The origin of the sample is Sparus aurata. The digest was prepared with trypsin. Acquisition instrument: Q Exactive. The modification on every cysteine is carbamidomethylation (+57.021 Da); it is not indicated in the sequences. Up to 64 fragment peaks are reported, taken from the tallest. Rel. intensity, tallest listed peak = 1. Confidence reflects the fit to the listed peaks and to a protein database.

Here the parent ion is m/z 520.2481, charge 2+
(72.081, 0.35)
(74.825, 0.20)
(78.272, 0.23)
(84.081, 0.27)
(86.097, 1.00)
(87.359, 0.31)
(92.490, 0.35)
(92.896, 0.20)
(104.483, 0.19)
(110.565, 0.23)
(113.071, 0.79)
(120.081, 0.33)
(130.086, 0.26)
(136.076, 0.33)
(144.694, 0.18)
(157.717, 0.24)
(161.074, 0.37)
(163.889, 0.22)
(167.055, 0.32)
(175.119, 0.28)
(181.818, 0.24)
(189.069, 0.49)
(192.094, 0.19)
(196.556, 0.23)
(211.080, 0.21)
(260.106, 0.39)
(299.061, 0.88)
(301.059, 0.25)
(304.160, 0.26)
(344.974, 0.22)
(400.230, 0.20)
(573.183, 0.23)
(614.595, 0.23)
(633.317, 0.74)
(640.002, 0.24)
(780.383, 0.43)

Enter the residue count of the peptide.
The peptide is 9 residues long.

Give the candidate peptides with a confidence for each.
GMAFSLEER (confident, 99%)

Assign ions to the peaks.
m/z 86.097: immonium L/I
m/z 120.081: immonium F
m/z 161.074: a2
m/z 175.119: y1
m/z 189.069: b2
m/z 260.106: b3
m/z 304.160: y2
m/z 633.317: y5
m/z 780.383: y6

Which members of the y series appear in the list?
y1, y2, y5 and y6.

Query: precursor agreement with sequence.
That is an error of +1.2 ppm, since the calculated m/z is 520.2475.

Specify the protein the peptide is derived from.
Malic enzyme (ME1, A0A671WGN2), residues 70 to 78.